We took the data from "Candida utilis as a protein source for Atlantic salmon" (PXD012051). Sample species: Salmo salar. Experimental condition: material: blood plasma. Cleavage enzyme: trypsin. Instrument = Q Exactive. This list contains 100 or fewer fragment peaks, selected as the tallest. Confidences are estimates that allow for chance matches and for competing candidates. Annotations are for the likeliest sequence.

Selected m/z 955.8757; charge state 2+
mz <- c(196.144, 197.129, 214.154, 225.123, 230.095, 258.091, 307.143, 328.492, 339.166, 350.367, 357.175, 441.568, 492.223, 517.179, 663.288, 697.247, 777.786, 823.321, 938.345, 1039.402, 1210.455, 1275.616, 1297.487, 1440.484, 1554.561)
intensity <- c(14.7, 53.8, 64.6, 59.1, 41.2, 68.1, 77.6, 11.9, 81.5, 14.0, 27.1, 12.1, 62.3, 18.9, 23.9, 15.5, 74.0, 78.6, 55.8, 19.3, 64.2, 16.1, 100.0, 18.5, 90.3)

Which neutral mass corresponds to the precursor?
1909.737 Da, which is the difference m/z − 1.00728 multiplied by 2.

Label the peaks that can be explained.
{"y2 +C[Carbamidomethyl]K": 307.143, "y4 +GQ": 492.223, "y6 +GN": 663.288, "y7 +C[Carbamidomethyl]": 823.321, "y8 +D": 938.345, "y9 +T": 1039.402, "y11 +GN": 1210.455, "y12 +S": 1297.487, "y14 +PC[Carbamidomethyl]": 1554.561, "y14^2": 777.786, "b3 +QLD": 357.175, "y13-NH3": 1440.484, "b2-NH3": 225.123, "b3-H2O": 339.166, "a2": 214.154, "int. PC[Carbamidomethyl]-CO": 230.095, "int. PC[Carbamidomethyl]": 258.091}

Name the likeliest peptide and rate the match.
* QLDPC[Carbamidomethyl]SGNTDC[Carbamidomethyl]GNGQC[Carbamidomethyl]K, probability 0.99

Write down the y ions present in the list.
y2, y4, y6, y7, y8, y9, y11, y12 and y14.

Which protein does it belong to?
EGF-like domain-containing protein (LOC106606371, A0A1S3S0Q1), residues 445 to 461.

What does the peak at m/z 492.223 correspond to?
m/z 492.223 is y4: the last 4 residues (GQCK), charge 1+.